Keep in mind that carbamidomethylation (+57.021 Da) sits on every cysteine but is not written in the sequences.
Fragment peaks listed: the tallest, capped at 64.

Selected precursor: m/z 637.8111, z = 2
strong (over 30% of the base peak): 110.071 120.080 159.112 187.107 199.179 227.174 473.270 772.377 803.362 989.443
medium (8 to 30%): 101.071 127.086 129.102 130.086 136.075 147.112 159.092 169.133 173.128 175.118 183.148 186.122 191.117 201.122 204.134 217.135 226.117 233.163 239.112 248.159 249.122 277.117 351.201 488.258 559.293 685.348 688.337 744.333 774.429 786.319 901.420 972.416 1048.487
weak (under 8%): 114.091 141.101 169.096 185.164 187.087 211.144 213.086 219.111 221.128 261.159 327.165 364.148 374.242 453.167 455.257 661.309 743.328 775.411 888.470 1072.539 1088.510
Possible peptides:
* SVVWDEAHFGK: 0.99
Monoisotopic mass: 1273.6091 Da | Matched intensity: 48% | Protein match: Dolichyl-phosphate-mannose--protein mannosyltransferase (DASC09_044630, A0AAV5QSM7) | Observed mass: 1273.608 Da
Peak identities: 110.071 -> imm H; 120.080 -> imm F; 129.102 -> y1-H2O; 130.086 -> y1-NH3; 147.112 -> y1; 159.092 -> imm W; 159.112 -> a2; 169.096 -> b2-H2O; 186.122 -> y2-H2O; 187.107 -> b2; 204.134 -> y2; 351.201 -> y3; 453.167 -> int(DEAH); 488.258 -> y4; 559.293 -> y5; 688.337 -> y6; 803.362 -> y7; 972.416 -> y8-NH3; 989.443 -> y8; 1088.510 -> y9

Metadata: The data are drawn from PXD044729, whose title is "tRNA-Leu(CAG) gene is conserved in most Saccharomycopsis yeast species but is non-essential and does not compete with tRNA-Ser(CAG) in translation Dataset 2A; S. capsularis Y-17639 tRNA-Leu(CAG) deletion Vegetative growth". Taxonomy: Saccharomycopsis capsularis. The study asks whether the conserved tRNA-Leu(CAG) gene in Saccharomycopsis yeasts, which translate CUG as serine, contributes to leucine translation at CUG codons. This dataset covers proteomics of an S. capsularis strain with the single tRNA-Leu(CAG) gene deleted, grown vegetatively, to check the amino acid identity at CUG sites. The sample: strain: NRRL Y-17639; genotype: tRNA-Leu(CAG) deletion; material: cells; medium: YPD agar; time: 3 days vegetative growth. Enzyme used for proteolysis: trypsin. Tandem mass spectra were obtained on Q Exactive. Multiply charged fragments may be listed at their singly charged m/z, since the data were charge-deconvoluted.